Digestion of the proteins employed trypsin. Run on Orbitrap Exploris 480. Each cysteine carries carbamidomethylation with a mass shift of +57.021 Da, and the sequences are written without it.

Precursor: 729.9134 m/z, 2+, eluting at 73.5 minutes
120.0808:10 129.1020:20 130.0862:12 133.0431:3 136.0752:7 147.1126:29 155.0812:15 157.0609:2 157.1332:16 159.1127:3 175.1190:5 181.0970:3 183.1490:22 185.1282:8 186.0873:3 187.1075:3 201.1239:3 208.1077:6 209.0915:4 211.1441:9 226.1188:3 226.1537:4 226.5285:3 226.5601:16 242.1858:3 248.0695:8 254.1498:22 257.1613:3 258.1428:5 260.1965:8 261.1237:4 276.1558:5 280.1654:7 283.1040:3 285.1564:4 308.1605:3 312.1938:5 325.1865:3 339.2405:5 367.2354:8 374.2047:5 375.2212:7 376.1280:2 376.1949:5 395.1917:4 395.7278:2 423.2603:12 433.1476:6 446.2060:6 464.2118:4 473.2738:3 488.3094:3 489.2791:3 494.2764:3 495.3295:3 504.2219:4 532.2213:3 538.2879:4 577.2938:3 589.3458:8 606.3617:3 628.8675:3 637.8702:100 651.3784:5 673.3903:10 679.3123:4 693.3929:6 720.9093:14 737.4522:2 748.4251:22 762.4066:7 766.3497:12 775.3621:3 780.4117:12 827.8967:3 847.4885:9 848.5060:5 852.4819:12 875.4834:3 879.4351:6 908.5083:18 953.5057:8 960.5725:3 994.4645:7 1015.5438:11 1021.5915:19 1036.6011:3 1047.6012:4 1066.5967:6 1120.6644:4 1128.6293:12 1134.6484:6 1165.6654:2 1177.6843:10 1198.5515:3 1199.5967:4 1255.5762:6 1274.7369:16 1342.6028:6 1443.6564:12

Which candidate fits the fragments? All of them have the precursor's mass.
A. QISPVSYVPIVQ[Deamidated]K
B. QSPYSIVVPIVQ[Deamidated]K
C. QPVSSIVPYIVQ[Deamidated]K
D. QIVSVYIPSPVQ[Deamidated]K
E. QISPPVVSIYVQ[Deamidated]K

QPVSSIVPYIVQ[Deamidated]K, labeled C.

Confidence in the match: 99%
Ions assigned: 129.10 y1-H2O | 130.09 y1-NH3 | 136.08 imm. Y | 147.11 y1 | 208.11 b2-H2O | 209.09 b2-NH3 | 226.12 b2 | 258.14 y2-H2O | 276.16 y2 | 308.16 b3-NH3 | 325.19 b3 | 374.20 int. PYI | 375.22 y3 | 395.19 b4-NH3 | 473.27 int. IVPY | 488.31 y4 | 651.38 y5 | 693.39 b7-H2O | 720.91 precursor-H2O++ | 748.43 y6 | 847.49 y7 | 953.51 b9-H2O | 960.57 y8 | 1047.60 y9 | 1066.60 b10-H2O | 1134.65 y10 | 1165.67 b11-H2O